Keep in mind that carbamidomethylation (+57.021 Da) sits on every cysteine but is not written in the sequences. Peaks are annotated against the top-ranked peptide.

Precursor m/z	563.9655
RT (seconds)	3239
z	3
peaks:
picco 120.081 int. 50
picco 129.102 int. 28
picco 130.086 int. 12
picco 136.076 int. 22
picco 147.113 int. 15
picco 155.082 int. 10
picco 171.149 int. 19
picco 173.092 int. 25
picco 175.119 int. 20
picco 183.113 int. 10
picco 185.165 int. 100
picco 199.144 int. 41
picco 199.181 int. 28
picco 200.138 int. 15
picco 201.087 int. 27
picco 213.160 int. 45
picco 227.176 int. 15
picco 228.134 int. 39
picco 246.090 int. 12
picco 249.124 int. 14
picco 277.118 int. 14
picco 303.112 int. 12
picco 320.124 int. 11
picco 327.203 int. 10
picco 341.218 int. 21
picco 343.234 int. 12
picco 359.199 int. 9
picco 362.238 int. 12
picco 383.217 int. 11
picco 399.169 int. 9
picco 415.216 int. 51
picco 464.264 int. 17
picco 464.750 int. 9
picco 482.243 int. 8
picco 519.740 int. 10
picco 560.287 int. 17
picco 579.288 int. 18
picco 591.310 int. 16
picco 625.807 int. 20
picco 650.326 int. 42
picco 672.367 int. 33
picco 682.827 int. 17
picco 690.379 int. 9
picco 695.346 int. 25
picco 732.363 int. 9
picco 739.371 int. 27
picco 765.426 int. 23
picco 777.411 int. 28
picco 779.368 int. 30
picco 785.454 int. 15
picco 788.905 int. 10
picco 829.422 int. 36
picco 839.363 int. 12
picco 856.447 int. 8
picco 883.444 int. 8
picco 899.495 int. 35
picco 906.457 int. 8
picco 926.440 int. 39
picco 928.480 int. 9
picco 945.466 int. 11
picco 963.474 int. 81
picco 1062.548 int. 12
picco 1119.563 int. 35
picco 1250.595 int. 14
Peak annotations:
* 147.113 = y1
* 362.238 = y3
* 591.310 = y5
* 690.379 = y6
* 777.411 = y7
* 906.457 = y8
* 963.474 = y9
* 482.243 = y9(2+)
* 1062.548 = y10
* 1119.563 = y11
* 560.287 = y11(2+)
* 1250.595 = y12
* 625.807 = y12(2+)
* 682.827 = y13(2+)
* 739.371 = y14(2+)
* 788.905 = y15(2+)
* 213.160 = b2
* 129.102 = y1-18
* 130.086 = y1-17
* 672.367 = y6-18
* 945.466 = y9-18
* 185.165 = a2
* 303.112 = internal NMG
* 327.203 = internal VLN
Top hit: IVLNMGVGESVNDSKK
Confidence: very high
Next best: none found
Formula: C71H124N20O25S
Intensity explained: 41%
Protein: Large ribosomal subunit protein uL5 (rplE, A0ABX6EKJ4)
Neutral mass: 1688.875 Da
Stretches of unproven order: N12-D13, S14-K15

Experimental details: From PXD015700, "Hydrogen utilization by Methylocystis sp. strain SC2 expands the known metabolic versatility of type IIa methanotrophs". Organism: Methylocystis hydrogenophila. The sample: strain: SC2; material: cells. Protein digestion was performed with trypsin. Which instrument? Q Exactive.